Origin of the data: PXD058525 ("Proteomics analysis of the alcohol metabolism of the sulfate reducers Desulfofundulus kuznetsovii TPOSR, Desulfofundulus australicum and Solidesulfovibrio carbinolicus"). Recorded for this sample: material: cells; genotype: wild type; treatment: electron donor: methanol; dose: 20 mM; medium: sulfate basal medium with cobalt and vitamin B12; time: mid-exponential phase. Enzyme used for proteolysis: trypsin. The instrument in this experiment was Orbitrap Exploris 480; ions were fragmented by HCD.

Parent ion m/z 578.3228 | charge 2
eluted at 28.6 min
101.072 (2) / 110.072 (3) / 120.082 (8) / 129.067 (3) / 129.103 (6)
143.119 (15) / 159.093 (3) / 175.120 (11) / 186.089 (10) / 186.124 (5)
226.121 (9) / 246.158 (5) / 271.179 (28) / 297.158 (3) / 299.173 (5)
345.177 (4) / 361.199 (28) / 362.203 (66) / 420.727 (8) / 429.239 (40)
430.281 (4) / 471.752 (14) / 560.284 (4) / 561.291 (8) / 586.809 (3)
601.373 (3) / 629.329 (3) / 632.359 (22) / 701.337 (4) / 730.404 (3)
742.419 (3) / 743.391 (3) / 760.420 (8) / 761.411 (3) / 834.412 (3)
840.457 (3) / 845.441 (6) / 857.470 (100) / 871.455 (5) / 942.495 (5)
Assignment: AGGIPQAMAALR, probability 0.99
Modifications: none
Formula: C49H86N16O14S
Monoisotopic mass: 1154.6230 Da
Precursor error: +6.9 ppm
Matched intensity: 55%
Cleavages seen: 7 of 11
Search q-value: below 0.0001
From protein: nicotinate-nucleotide diphosphorylase (carboxylating) (nadC, A0A4P6HKR6)
Location: 183-194
Assigned peaks:
857.470,y8
429.239,y8^2
271.179,y2-NH3
632.359,y6
175.120,y1
186.089,b3
226.121,PQ internal
760.420,y7
420.727,y8-NH3^2
299.173,b4
430.281,y4
297.158,PQA internal
129.067,b2
743.391,y7-NH3
101.072,a2